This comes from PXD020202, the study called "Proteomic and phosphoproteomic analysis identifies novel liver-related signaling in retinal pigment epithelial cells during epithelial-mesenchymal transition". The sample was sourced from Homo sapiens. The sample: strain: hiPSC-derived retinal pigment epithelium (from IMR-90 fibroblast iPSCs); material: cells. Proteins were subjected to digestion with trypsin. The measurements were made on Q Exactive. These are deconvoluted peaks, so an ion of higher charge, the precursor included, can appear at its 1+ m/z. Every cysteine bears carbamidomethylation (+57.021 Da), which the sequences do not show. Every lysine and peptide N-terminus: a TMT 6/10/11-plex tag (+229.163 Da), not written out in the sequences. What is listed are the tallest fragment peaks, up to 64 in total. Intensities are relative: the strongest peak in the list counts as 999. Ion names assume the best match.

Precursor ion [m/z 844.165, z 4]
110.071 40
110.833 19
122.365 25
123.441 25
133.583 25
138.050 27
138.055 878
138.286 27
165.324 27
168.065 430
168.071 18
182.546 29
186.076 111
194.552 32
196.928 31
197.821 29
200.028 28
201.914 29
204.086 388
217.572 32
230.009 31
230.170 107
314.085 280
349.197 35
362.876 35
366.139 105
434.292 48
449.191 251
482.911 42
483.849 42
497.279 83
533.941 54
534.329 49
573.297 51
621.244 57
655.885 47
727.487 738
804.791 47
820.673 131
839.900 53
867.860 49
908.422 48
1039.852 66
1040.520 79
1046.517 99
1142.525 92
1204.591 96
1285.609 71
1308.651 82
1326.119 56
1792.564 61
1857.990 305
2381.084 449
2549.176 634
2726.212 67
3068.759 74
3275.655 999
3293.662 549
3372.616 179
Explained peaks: 449.191 y3 +CNR, 621.244 y5 +GD, 1142.525 y22++, 2381.084 y23 +P, 2549.176 y25 +PA, 497.279 b5++, 727.487 b3-H3PO4, 839.900 p-NH3++++, 110.071 imm H, 230.170 whole tag
Interpretation: AKS[Phospho]PAPGLASGDRPPSVSSVHSEGDCNR (0.60)